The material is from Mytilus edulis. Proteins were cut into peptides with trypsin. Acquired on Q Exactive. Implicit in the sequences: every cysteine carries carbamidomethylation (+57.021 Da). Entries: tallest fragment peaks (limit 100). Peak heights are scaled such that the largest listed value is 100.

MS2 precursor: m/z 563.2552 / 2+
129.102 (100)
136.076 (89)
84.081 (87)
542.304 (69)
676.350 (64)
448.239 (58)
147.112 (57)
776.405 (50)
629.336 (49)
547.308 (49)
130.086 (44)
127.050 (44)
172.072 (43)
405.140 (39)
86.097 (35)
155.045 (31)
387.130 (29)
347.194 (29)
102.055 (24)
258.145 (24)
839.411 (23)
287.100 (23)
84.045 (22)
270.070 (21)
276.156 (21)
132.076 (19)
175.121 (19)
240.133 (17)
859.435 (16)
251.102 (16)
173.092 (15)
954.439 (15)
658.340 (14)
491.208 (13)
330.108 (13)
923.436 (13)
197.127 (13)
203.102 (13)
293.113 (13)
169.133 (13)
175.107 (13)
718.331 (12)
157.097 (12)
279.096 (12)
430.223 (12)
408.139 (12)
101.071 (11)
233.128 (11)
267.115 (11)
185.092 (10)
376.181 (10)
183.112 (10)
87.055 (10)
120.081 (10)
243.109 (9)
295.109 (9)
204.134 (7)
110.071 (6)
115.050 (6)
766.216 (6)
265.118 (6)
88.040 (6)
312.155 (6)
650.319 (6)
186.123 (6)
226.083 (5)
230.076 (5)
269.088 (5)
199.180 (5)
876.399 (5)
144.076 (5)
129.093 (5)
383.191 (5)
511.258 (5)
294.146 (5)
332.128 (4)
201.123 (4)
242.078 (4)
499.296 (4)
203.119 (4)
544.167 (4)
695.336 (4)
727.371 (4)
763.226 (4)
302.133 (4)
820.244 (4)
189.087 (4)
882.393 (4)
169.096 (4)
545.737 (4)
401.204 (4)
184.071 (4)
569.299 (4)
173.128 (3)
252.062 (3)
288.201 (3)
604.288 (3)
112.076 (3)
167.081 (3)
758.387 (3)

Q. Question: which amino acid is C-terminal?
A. Lysine [K].

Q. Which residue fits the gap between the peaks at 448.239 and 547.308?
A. Taking the difference yields 99.069, in agreement with valine (V), residue mass 99.068.

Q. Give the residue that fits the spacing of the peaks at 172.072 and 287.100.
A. The interval measures 115.028 and matches aspartate (D), residue mass 115.027.

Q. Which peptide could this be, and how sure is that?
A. GNDYEVTAEK (99%)

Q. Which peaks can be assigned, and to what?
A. 84.045 [immonium E-H2O]; 84.081 [immonium K-NH3]; 87.055 [immonium N]; 88.040 [immonium D]; 102.055 [immonium E]; 129.102 [y(1)-H2O]; 130.086 [y(1)-NH3]; 136.076 [immonium Y]; 144.076 [a(2)]; 147.112 [y(1)]; 155.045 [b(2)-NH3]; 172.072 [b(2)]; 258.145 [y(2)-H2O]; 269.088 [b(3)-H2O]; 270.070 [b(3)-NH3]; 276.156 [y(2)]; 287.100 [b(3)]; 302.133 [internal TAE]; 347.194 [y(3)]; 401.204 [internal EVTA]; 408.139 [internal DYE]; 448.239 [y(4)]; 547.308 [y(5)]; 658.340 [y(6)-H2O]; 676.350 [y(6)]; 839.411 [y(7)]; 954.439 [y(8)]

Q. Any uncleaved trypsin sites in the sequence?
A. None present.

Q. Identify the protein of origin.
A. Nodal modulator 3,Nodal modulator 1,Nodal modulator 2 (MEDL_1484, A0A8S3PQE1), residues 305 to 314 (not unique: other genes encoding it, 1).